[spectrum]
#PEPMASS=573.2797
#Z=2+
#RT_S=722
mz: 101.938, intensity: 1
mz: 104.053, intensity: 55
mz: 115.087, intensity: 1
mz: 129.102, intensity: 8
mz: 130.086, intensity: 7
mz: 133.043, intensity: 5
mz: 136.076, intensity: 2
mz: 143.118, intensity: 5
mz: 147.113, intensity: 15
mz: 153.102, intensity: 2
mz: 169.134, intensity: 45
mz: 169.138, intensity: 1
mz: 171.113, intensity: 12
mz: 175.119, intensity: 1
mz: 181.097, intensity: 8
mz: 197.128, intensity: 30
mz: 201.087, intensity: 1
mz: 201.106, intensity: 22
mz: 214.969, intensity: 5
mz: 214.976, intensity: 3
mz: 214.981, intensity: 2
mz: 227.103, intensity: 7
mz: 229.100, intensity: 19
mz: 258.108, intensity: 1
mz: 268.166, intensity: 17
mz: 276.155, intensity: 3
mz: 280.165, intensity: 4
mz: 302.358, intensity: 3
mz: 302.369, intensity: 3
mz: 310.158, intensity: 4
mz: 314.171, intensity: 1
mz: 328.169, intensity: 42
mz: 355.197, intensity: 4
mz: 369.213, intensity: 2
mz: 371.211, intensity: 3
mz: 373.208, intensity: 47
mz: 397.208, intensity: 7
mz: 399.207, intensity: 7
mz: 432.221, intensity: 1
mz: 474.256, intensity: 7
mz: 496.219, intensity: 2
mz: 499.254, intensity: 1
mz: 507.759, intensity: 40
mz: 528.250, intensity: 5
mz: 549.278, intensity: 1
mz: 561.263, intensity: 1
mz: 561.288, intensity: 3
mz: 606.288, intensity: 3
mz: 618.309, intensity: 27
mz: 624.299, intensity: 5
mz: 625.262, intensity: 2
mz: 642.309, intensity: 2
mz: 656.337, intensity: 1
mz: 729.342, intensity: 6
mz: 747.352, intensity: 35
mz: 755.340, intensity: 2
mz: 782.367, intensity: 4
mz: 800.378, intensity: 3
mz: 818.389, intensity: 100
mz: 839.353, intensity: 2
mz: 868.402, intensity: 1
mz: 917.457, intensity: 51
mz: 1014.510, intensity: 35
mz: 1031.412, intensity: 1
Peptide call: MPVAEGSTPEK
Confidence: high
Modifications: none
Elemental formula: C48H80N12O18S
Matched intensity: 90%
Backbone bonds with an ion: 10 of 10
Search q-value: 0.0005
Fragment annotation:
mz,ion
147.113,y(1)
276.155,y(2)
373.208,y(3)
474.256,y(4)
561.288,y(5)
618.309,y(6)
747.352,y(7)
818.389,y(8)
917.457,y(9)
1014.510,y(10)
507.759,y(10)(2+)
229.100,b(2)
328.169,b(3)
399.207,b(4)
528.250,b(5)
129.102,y(1)-H2O
130.086,y(1)-NH3
355.197,y(3)-H2O
729.342,y(7)-H2O
800.378,y(8)-H2O
310.158,b(3)-H2O
755.340,b(8)-H2O
201.106,a(2)
371.211,a(4)
143.118,int(VA-CO)
169.134,int(PV-CO)
171.113,int(VA)
197.128,int(PV)
201.087,int(AE)
227.103,int(PE)
258.108,int(AEG)
268.166,int(PVA)
397.208,int(PVAE)
104.053,imm(M)

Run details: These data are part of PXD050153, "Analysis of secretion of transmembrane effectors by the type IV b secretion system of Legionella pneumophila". Taxon: Legionella pneumophila. Protein cleavage by trypsin. The measurements used Q Exactive as the mass spectrometer and HCD for fragmentation.